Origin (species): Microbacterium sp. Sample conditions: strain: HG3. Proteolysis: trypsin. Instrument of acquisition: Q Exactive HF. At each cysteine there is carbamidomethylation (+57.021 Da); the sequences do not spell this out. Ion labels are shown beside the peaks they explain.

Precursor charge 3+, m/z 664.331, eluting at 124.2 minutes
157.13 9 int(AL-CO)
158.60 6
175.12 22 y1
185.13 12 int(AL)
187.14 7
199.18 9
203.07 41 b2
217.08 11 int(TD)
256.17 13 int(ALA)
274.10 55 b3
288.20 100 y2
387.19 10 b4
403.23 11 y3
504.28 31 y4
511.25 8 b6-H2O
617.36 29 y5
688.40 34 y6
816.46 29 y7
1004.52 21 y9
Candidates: {"SDALAALTDEGMQALTDLR": "secure"}
Elemental formula: C82H139N23O32S
Monoisotopic mass: 1989.9677 Da
Intensity explained: 95%
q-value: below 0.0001
Neutral mass: 1989.971 Da